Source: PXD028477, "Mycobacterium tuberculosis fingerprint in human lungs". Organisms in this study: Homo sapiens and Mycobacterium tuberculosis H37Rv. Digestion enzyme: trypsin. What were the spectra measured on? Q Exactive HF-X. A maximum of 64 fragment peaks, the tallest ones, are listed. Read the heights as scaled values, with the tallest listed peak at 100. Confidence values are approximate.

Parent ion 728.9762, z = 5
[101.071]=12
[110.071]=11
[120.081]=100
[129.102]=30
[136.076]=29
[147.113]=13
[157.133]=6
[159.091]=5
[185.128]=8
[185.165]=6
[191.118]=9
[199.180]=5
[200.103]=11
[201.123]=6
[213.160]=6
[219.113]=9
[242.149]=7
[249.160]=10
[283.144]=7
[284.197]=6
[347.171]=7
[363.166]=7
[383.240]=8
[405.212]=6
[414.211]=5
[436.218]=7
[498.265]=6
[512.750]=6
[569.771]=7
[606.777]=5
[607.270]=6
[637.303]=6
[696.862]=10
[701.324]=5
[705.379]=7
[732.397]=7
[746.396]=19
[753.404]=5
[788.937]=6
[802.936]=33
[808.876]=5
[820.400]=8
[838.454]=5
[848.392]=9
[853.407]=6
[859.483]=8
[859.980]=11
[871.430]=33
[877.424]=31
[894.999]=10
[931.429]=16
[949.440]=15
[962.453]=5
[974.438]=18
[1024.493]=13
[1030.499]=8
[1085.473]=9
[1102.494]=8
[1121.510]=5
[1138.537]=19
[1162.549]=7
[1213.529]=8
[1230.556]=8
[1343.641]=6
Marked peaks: 147.113: y1 +K | 383.240: y3 +HV | 498.265: y4 +D | 871.430: y7 +PFE | 436.218: y7(2+) | 974.438: y8 +C | 1102.494: y9 +Q | 1230.556: y10 +Q | 1343.641: y11 +L | 853.407: y14(2+) +AQY | 962.453: y16(2+) +AF | 696.862: b12(2+) | 746.396: b13(2+) +V | 802.936: b14(2+) +L | 859.483: b15(2+) +I | 894.999: b16(2+) +A | 129.102: y1-H2O | 1085.473: y9-NH3 | 1213.529: y10-NH3 | 606.777: y10-H2O(2+) | 607.270: y10-NH3(2+) | 808.876: y13-H2O(2+) | 157.133: int AL-CO | 185.128: int AL | 185.165: int LV-CO | 191.118: int AF-CO | 200.103: int AQ | 213.160: int LV | 219.113: int AF | 242.149: int LQ | 284.197: int ALV | 347.171: int FAQ | 363.166: int AQY | 405.212: int QYL | 101.071: immonium Q | 110.071: immonium H | 120.081: immonium F | 136.076: immonium Y | 859.980: b15(2+) isotope
First choice: FKDLGEENFKALVLIAFAQYLQQCPFEDHVK, probability 90%
Modifications: none | Molecular formula: C170H254N40O47S | Precursor error: +0.3 ppm | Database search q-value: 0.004 | Protein: Albumin (ALB, P02768) | Order not shown by the fragments: F1-L12, A18-Y20, P25-E27, H29-V30